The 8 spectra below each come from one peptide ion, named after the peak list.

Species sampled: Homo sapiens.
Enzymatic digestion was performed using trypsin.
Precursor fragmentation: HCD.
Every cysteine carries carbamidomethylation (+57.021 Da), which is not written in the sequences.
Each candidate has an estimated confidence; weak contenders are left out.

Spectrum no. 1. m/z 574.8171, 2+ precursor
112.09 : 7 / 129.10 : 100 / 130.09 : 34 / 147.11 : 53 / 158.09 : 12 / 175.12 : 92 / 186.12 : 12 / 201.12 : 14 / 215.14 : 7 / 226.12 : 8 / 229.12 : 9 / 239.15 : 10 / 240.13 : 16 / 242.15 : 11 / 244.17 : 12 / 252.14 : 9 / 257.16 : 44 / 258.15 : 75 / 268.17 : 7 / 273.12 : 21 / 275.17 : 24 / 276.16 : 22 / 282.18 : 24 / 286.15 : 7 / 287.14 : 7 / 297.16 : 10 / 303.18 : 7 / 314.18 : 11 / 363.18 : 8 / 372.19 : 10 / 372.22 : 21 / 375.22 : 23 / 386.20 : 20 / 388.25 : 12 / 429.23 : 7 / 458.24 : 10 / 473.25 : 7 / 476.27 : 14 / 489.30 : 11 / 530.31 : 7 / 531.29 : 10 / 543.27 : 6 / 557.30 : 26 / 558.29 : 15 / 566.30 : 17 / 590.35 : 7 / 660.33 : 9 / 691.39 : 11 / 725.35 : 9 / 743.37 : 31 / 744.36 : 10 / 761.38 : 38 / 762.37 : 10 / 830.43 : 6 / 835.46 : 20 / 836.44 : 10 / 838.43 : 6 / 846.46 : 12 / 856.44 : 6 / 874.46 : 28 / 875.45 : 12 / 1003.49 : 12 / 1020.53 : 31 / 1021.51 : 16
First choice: KGQGSTTTLQK
Reliability: 99%
Modifications: none
Chemical formula: C47H85N15O18
Calculated mass: 1147.6197 Da
Neutral mass: 1147.620 Da
Assignments: {"129.10": "y1-H2O", "130.09": "y1-NH3", "147.11": "y1", "186.12": "b2", "215.14": "TL internal", "242.15": "LQ internal", "257.16": "y2-H2O", "258.15": "y2-NH3", "273.12": "QGS internal", "275.17": "y2", "297.16": "b3-NH3", "314.18": "b3", "372.19": "b8-H2O++", "388.25": "y3", "458.24": "b5", "473.25": "y9-H2O++", "489.30": "y4", "566.30": "p-NH3++", "590.35": "y5", "660.33": "b7", "691.39": "y6", "743.37": "b8-H2O", "744.36": "b8-NH3", "761.38": "b8", "835.46": "y8", "874.46": "b9", "1020.53": "y10"}

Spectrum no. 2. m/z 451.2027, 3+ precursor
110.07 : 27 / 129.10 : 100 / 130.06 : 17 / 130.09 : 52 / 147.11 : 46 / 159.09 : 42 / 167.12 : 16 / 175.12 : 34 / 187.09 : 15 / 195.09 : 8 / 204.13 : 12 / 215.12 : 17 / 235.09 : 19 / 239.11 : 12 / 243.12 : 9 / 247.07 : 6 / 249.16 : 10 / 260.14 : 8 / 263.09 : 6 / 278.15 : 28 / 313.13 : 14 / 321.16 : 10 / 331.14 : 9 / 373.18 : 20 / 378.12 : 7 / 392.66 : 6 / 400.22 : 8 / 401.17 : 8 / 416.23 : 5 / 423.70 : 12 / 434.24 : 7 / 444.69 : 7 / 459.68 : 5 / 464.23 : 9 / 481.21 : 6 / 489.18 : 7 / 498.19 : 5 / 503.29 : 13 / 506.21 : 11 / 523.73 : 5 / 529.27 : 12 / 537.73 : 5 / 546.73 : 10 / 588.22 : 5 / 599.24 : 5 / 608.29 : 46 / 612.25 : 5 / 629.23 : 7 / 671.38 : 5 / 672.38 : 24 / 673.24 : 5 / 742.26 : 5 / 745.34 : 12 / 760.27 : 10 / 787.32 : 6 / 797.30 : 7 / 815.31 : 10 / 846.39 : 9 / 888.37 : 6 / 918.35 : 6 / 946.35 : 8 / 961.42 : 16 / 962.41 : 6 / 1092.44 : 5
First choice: KMMDTHGSWMK
Reliability: 99%
Modifications: none
Chemical formula: C57H90N16O16S3
Calculated mass: 1350.5883 Da
Neutral mass: 1350.586 Da
Assignments: {"110.07": "imm H", "129.10": "y1-H2O", "130.09": "y1-NH3", "147.11": "y1", "159.09": "imm W", "187.09": "b3-H2O++", "195.09": "HG internal", "235.09": "MM-CO internal", "239.11": "TH internal", "243.12": "b2-NH3", "247.07": "MD internal", "260.14": "b2", "263.09": "MM internal", "278.15": "y2", "313.13": "GSW-H2O internal", "331.14": "GSW internal", "373.18": "y6++", "378.12": "MMD internal", "392.66": "b7-NH3++", "401.17": "b7++", "423.70": "y7++", "444.69": "b8++", "464.23": "y3", "481.21": "y8++", "489.18": "b4-NH3", "506.21": "b4", "537.73": "b9++", "546.73": "y9++", "608.29": "y5", "612.25": "y10++", "745.34": "y6", "846.39": "y7", "888.37": "b8", "961.42": "y8"}

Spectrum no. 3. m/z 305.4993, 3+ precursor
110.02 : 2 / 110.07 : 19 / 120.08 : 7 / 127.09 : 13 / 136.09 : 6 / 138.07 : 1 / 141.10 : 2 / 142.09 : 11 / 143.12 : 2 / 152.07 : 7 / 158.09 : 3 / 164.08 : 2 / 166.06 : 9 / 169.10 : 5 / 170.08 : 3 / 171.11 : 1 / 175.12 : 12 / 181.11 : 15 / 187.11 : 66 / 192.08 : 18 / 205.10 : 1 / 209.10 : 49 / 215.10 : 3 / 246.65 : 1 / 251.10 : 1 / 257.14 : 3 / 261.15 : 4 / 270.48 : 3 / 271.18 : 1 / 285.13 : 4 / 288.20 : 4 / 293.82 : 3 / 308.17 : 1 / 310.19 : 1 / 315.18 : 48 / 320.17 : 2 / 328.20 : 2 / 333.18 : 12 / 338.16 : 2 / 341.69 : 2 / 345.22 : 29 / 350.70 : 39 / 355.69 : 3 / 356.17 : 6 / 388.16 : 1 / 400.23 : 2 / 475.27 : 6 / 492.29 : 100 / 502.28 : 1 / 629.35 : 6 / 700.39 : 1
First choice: DVAHFGIR
Reliability: 99%
Modifications: none
Chemical formula: C41H63N13O11
Calculated mass: 913.4770 Da
Neutral mass: 913.476 Da
Assignments: {"110.07": "imm H", "120.08": "imm F", "143.12": "VA-CO internal", "158.09": "y1-NH3", "171.11": "VA internal", "175.12": "y1", "181.11": "AH-CO internal", "187.11": "a2", "205.10": "FG internal", "209.10": "AH internal", "215.10": "b2", "246.65": "y4++", "257.14": "HF-CO internal", "271.18": "y2-NH3", "285.13": "HF internal", "288.20": "y2", "308.17": "VAH internal", "315.18": "y5++", "328.20": "y3-NH3", "345.22": "y3", "350.70": "y6++", "356.17": "AHF internal", "400.23": "y7++", "475.27": "y4-NH3", "492.29": "y4", "629.35": "y5", "700.39": "y6"}

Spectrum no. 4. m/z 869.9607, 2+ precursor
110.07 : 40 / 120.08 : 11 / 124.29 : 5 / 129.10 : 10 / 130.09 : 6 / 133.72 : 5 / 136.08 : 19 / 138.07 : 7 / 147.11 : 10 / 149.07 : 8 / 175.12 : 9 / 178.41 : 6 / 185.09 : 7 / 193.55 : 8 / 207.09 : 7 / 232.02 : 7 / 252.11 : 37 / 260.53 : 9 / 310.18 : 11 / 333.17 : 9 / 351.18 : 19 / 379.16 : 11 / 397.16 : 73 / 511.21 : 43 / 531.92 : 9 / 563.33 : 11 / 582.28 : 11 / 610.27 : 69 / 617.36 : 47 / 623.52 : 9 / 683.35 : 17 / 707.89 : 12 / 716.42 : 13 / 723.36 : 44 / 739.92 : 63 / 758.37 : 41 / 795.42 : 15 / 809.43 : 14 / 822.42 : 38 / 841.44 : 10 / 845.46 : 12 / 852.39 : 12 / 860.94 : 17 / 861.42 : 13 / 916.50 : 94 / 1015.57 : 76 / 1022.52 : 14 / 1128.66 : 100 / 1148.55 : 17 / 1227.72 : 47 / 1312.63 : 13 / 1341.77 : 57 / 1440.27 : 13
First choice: MQHNVLVAEVTQQLK via the M+1 peak
Reliability: 90%
Modifications: none
Chemical formula: C75H128N22O23S
Calculated mass: 1736.9243 Da
Neutral mass: 1737.907 Da (M+1 peak)
Assignments: {"110.07": "imm H", "129.10": "y1-H2O", "130.09": "y1-NH3", "147.11": "y1", "252.11": "HN internal", "351.18": "HNV internal", "379.16": "b3-H2O", "397.16": "b3", "511.21": "b4", "582.28": "a5", "610.27": "b5", "617.36": "y5", "716.42": "y6", "723.36": "b6", "739.92": "y13++", "795.42": "y14-NH3++", "822.42": "b7", "845.46": "y7", "916.50": "y8", "1015.57": "y9", "1022.52": "b9", "1128.66": "y10", "1227.72": "y11", "1341.77": "y12"}

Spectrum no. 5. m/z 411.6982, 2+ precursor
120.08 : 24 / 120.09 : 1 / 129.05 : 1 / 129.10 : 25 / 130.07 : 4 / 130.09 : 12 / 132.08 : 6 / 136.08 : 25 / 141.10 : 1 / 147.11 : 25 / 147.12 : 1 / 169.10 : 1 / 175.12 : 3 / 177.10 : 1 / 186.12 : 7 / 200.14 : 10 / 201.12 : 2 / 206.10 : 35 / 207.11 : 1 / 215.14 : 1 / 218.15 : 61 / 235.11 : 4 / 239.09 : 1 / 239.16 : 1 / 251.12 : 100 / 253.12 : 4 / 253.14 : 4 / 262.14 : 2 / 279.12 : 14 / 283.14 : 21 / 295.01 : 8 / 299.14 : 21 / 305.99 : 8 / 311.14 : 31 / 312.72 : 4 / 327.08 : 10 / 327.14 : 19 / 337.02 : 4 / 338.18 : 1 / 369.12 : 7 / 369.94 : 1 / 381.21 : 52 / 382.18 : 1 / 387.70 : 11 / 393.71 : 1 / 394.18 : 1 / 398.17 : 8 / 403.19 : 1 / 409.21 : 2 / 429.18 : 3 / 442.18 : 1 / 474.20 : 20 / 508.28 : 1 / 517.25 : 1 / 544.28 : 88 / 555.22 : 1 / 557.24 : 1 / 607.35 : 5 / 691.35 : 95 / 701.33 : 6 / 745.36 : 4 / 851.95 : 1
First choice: MFYYAK
Reliability: 98%
Modifications: none
Chemical formula: C41H55N7O9S
Calculated mass: 821.3782 Da
Neutral mass: 821.382 Da
Assignments: {"120.08": "imm F", "129.10": "y1-H2O", "130.09": "y1-NH3", "136.08": "imm Y", "147.11": "y1", "200.14": "y2-H2O", "201.12": "y2-NH3", "207.11": "YA-CO internal", "218.15": "y2", "235.11": "YA internal", "251.12": "a2", "279.12": "b2", "283.14": "FY-CO internal", "299.14": "YY-CO internal", "311.14": "FY internal", "327.14": "YY internal", "381.21": "y3", "398.17": "YYA internal", "403.19": "p-NH3++", "442.18": "b3", "474.20": "FYY internal", "544.28": "y4", "691.35": "y5"}

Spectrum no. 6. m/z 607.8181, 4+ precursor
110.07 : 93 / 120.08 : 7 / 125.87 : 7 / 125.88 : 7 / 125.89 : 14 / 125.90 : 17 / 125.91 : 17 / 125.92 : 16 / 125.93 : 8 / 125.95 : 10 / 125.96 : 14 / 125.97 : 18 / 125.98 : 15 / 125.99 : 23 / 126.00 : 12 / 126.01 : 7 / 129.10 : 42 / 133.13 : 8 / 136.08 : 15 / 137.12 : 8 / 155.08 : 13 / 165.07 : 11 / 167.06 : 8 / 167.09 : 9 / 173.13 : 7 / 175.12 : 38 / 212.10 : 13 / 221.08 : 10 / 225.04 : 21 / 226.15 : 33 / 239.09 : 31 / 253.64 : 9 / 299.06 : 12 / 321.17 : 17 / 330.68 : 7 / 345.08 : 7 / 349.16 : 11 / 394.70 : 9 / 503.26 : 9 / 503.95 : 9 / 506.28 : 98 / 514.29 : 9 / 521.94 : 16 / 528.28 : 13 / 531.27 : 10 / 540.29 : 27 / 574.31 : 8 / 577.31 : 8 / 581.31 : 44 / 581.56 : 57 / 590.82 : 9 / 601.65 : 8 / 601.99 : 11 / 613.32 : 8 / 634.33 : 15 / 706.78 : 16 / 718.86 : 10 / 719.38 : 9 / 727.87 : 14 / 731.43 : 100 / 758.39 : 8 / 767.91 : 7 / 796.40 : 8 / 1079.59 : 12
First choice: [+42.0106]-M[+15.9949]PGGPKPGGGPGLSTPGGHPKPPHR
Reliability: 90%
Modifications: acetylation on the N-terminus and oxidation on M1
Chemical formula: C106H166N34O30S
Calculated mass: 2427.2230 Da
Neutral mass: 2427.243 Da
Assignments: {"110.07": "imm H", "175.12": "y1", "212.10": "PGG internal", "253.64": "y4++", "349.16": "PGGH internal", "506.28": "y4", "540.29": "y10++", "574.31": "PGGHPK internal", "590.82": "y11++", "601.65": "y19+++", "601.99": "y19+++ M+1", "634.33": "y12++", "719.38": "y14++", "731.43": "y6", "767.91": "y15++", "1079.59": "y10"}

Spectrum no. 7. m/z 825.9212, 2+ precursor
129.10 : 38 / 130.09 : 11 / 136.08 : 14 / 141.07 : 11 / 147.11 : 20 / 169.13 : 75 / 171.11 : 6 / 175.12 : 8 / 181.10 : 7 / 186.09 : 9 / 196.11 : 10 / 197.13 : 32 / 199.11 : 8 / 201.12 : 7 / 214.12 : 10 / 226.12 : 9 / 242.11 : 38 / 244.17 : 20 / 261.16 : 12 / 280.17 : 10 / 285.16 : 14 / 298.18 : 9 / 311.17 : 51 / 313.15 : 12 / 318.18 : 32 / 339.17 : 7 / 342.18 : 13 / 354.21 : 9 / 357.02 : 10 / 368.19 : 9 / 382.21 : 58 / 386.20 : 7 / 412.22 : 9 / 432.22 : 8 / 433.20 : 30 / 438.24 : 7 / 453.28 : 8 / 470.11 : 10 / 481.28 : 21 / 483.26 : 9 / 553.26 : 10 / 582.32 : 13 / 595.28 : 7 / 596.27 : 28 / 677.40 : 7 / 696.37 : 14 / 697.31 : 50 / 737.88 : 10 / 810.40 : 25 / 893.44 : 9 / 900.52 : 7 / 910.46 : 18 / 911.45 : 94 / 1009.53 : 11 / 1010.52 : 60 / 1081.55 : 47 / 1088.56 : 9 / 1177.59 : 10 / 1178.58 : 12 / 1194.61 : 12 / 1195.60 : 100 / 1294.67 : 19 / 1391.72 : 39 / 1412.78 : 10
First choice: GTTPVNAVTLTYN[+0.9840]GNK
Reliability: 99%
Modifications: deamidation on N13
Chemical formula: C71H115N19O26
Calculated mass: 1649.8261 Da
Neutral mass: 1649.828 Da
Assignments: {"129.10": "y1-H2O", "130.09": "y1-NH3", "136.08": "imm Y", "141.07": "b2-H2O", "147.11": "y1", "169.13": "PV-CO internal", "171.11": "AV internal", "181.10": "TP-H2O internal", "186.09": "NA internal", "197.13": "PV internal", "199.11": "TP internal", "201.12": "VT internal", "214.12": "VN internal", "242.11": "b3-H2O", "261.16": "y2", "280.17": "TPV-H2O internal", "285.16": "VNA internal", "298.18": "TPV internal", "311.17": "PVN internal", "318.18": "y3", "339.17": "b4-H2O", "382.21": "PVNA internal", "386.20": "NAVT internal", "412.22": "TPVN internal", "433.20": "y4", "438.24": "b5-H2O", "481.28": "PVNAV internal", "553.26": "b6-NH3", "582.32": "PVNAVT internal", "596.27": "y5", "697.31": "y6", "737.88": "y14-H2O++", "810.40": "y7", "893.44": "y8-H2O", "911.45": "y8", "1010.52": "y9", "1081.55": "y10", "1177.59": "y11-H2O", "1178.58": "y11-NH3", "1195.60": "y11", "1294.67": "y12", "1391.72": "y13"}

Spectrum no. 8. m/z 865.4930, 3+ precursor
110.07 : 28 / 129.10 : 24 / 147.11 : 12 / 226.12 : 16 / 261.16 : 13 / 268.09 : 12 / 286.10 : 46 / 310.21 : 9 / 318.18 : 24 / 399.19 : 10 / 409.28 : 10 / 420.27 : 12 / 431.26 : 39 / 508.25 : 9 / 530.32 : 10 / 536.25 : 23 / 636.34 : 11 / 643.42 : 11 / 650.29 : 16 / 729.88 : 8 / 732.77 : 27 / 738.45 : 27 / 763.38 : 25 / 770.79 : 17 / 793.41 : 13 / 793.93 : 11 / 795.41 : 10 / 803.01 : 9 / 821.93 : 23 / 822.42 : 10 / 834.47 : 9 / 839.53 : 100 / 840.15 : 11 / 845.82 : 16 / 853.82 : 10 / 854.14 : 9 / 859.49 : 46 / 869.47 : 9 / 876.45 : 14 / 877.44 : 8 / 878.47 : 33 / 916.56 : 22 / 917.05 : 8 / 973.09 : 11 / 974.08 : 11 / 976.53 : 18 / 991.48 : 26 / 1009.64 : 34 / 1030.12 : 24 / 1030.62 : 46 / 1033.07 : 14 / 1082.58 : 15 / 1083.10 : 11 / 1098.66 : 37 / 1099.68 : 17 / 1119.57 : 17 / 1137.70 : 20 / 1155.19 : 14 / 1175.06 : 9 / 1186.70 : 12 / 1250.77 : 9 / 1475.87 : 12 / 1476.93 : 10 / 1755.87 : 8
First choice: [+42.0106]-NELHNLLDKPQLQGIPVLVLGNK
Reliability: 99%
Modifications: acetylation on the N-terminus
Chemical formula: C117H196N32O34
Calculated mass: 2593.4592 Da
Neutral mass: 2593.457 Da
Assignments: {"110.07": "imm H", "129.10": "y1-H2O", "147.11": "y1", "226.12": "PQ internal", "261.16": "y2", "268.09": "b2-H2O", "286.10": "b2", "310.21": "IPV internal", "318.18": "y3", "399.19": "b3", "409.28": "PVLV internal", "420.27": "y8++", "431.26": "y4", "530.32": "y5", "536.25": "b4", "643.42": "y6", "650.29": "b5", "732.77": "y20+++", "738.45": "y14++", "763.38": "b6", "793.41": "b13++", "821.93": "b14++", "839.53": "y8", "859.49": "p-H2O+++", "869.47": "b15-H2O++", "876.45": "b7", "878.47": "b15++", "916.56": "y17++", "973.09": "y18++", "976.53": "b17++", "991.48": "b8", "1009.64": "y10", "1030.12": "y19++", "1030.62": "y19++ M+1", "1033.07": "b18++", "1098.66": "y20++", "1119.57": "b9", "1137.70": "y11", "1155.19": "y21++", "1250.77": "y12", "1475.87": "y14"}